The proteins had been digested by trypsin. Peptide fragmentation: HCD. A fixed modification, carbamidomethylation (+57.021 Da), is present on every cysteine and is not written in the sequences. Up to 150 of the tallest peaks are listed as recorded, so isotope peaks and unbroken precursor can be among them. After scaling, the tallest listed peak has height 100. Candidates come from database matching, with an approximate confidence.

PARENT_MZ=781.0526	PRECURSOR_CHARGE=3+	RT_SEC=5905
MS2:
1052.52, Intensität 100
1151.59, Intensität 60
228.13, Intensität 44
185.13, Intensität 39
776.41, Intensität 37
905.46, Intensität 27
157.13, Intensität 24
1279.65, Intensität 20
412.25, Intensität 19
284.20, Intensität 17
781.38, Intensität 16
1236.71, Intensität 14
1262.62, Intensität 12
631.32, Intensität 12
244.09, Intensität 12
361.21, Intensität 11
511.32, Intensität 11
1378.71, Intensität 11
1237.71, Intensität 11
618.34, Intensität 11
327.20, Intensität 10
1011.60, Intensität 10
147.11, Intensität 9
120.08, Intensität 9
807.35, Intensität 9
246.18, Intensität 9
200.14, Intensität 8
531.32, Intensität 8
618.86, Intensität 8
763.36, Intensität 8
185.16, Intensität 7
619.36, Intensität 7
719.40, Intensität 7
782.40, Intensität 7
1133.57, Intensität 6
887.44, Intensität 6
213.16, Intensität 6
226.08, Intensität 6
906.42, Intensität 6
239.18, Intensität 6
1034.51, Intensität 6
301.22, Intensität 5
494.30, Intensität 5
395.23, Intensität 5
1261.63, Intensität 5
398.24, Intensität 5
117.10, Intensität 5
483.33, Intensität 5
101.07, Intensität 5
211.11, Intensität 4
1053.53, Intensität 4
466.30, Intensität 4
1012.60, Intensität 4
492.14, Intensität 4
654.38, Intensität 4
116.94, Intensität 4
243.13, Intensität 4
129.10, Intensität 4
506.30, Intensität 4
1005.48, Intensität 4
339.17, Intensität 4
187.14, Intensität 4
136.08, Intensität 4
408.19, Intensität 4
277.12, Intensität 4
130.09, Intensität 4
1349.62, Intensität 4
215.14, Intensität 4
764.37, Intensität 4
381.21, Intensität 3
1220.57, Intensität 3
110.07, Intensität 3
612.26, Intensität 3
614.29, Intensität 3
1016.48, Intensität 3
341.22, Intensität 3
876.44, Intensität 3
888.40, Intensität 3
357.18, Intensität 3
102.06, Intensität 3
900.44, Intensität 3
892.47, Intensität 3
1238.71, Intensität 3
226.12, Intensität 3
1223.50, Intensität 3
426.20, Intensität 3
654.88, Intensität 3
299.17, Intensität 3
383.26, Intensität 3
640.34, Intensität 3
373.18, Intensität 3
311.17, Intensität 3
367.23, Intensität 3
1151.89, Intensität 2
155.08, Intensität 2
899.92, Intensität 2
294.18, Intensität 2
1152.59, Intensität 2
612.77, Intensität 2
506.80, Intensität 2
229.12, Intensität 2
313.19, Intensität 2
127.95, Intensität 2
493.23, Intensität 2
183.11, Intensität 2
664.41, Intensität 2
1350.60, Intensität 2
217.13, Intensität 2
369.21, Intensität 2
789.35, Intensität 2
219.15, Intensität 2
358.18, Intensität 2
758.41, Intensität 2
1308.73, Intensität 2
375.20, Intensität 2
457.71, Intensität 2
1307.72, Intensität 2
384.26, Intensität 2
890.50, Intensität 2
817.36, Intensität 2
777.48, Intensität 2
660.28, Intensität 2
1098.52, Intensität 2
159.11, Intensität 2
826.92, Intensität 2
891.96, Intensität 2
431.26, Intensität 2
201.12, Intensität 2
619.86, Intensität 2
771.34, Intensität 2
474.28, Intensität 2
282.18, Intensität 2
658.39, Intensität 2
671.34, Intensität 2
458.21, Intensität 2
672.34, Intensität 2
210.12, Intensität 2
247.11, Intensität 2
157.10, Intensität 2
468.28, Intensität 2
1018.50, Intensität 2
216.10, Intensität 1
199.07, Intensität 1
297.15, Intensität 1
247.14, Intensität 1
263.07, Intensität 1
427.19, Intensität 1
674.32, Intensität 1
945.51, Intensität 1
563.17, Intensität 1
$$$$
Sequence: ENLSVM(+15.99)DNDAPGAPHLAVLSFK (prob. 0.90)
Chemical formula: C102H161N27O34S; Calculated monoisotopic mass: 2340.1420 Da; Precursor error: -2.6 ppm; Matched intensity: 15%; Cleavages seen: 11 of 21; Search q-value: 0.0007; Precursor neutral mass: 2340.136 Da; Order taken from the database: E1-N2, S4-D9, P11-A13, P14-H15, A17-V18
Peaks accounted for: 102.06 -> a1, 110.07 -> immonium H, 120.08 -> immonium F, 129.10 -> y1-H2O, 130.09 -> y1-NH3, 147.11 -> y1, 216.10 -> a2, 226.08 -> b2-H2O, 244.09 -> b2, 294.18 -> y2, 339.17 -> b3-H2O, 357.18 -> b3, 381.21 -> y3, 426.20 -> b4-H2O, 427.19 -> b4-NH3, 494.30 -> y4, 506.30 -> y9++, 506.80 -> y9++ isotope, 618.86 -> y12++, 619.36 -> y12++ isotope, 619.86 -> y12++ 2nd isotope, 654.38 -> y13++, 654.88 -> y13++ isotope, 664.41 -> y6, 777.48 -> y7, 1011.60 -> y9, 1012.60 -> y9 isotope, 1236.71 -> y12, 1237.71 -> y12 isotope, 1238.71 -> y12 2nd isotope